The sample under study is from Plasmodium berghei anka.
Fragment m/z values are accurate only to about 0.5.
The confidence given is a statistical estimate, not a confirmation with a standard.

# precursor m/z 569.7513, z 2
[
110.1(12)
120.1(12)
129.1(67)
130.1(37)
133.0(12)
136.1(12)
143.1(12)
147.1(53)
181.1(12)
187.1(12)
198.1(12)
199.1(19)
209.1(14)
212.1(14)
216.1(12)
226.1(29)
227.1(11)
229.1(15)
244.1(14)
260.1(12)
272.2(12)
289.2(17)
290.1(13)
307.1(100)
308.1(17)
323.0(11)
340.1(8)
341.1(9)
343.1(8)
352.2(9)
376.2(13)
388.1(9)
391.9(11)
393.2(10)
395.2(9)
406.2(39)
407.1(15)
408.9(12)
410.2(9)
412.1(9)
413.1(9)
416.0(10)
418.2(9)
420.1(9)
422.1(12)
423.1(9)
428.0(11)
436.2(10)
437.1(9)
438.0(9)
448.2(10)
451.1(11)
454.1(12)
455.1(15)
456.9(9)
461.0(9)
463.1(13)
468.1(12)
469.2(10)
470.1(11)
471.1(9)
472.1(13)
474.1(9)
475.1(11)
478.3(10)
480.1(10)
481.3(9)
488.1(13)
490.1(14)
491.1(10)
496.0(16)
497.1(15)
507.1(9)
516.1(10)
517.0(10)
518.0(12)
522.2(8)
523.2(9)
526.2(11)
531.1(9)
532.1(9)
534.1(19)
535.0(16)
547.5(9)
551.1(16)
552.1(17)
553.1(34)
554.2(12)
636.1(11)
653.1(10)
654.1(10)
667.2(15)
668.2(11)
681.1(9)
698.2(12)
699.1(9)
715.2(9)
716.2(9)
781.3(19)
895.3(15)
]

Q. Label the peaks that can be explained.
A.
- y(1) +K, 147.1
- y(2) +C[Carbamidomethyl], 307.1
- y(3) +V, 406.2
- y(4) +F, 553.1
- y(5) +N, 667.2
- y(6) +N, 781.3
- y(7) +N, 895.3
- b(2) +EN, 244.1
- b(4) +NN, 472.1
- y(1)-H2O, 129.1
- b(2)-H2O, 226.1
- b(3)-H2O, 340.1
- b(3)-NH3, 341.1
- b(4)-NH3, 455.1
- b(6)-H2O, 715.2
- b(6)-NH3, 716.2
- a(2), 216.1
- Imm-F, 120.1
- y(3) 13C, 407.1
- y(4) 13C, 554.2

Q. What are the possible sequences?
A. ENNNNFVC[Carbamidomethyl]K [99%]

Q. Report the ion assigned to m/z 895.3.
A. It is y(7) at m/z 895.3: the last 7 residues (NNNFVCK), charge 1+.